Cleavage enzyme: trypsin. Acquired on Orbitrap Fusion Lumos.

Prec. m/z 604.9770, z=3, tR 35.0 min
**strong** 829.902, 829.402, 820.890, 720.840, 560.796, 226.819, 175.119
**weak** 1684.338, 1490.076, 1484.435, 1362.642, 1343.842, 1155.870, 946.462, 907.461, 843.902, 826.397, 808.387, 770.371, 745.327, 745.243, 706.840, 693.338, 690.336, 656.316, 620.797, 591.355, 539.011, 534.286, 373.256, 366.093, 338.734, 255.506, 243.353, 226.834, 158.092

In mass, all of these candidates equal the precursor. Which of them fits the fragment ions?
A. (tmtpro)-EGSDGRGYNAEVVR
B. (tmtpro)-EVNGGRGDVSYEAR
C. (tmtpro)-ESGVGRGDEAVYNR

Candidate A. Matched b and y fragment ions: 10 for A, 2 for B and 2 for C.

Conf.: very strong, 99%
Assignments:
- 158.092: y1-NH3
- 175.119: y1
- 373.256: y3
- 560.796: y10²⁺
- 620.797: b9²⁺
- 656.316: b10²⁺
- 690.336: y13²⁺
- 693.338: b4
- 720.840: b11²⁺
- 770.371: b12²⁺
- 907.461: y8
- 946.462: b7-NH3
- 1362.642: y13-NH3